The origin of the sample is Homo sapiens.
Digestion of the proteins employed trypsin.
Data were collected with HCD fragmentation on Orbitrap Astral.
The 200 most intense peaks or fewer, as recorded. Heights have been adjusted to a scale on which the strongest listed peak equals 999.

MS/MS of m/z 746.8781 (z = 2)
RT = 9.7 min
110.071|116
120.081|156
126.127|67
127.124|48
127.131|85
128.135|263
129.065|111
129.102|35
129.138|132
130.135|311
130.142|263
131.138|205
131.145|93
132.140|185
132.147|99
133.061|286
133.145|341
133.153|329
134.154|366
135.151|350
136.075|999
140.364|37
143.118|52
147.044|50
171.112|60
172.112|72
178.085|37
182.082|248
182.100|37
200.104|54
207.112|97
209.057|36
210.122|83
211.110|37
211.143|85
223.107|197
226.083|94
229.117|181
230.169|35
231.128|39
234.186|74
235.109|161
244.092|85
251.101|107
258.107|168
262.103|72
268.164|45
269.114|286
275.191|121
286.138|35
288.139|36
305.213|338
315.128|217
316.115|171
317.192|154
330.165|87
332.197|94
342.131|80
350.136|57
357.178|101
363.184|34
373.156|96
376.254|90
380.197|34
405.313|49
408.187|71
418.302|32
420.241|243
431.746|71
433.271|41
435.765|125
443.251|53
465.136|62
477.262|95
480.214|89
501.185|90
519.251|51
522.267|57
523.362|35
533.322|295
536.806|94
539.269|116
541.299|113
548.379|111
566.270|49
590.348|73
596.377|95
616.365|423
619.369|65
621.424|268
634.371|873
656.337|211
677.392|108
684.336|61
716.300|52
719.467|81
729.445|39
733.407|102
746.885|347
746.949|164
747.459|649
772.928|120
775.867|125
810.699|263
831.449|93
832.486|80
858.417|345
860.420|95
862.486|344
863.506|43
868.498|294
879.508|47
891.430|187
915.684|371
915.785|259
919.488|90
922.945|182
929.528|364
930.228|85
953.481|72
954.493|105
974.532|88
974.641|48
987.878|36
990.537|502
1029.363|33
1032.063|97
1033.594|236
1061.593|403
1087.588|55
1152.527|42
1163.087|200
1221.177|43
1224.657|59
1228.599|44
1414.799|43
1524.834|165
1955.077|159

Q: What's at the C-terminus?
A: Y (tyrosine).

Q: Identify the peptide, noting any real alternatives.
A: (tmtpro)-DLTLDQAYSY - 0.99

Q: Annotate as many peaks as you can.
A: 126.127 reporter, 127.124 reporter, 127.131 reporter, 128.135 reporter, 129.138 reporter, 130.135 reporter, 130.142 reporter, 131.138 reporter, 131.145 reporter, 132.140 reporter, 132.147 reporter, 133.145 reporter, 133.153 reporter, 134.154 reporter, 135.151 reporter, 136.075 Y immonium, 182.082 y1, 251.101 y2-H2O, 269.114 y2, 305.213 intact tag, 315.128 internal DQA, 330.165 internal TLD, 357.178 internal LDQ, 420.241 b1, 443.251 internal LTLD, 533.322 b2, 616.365 b3-H2O, 634.371 b3, 729.445 b4-H2O, 746.885 parent++, 862.486 b5, 990.537 b6, 1061.593 b7, 1224.657 b8

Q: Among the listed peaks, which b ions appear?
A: b1, b2, b3, b5, b6, b7 and b8.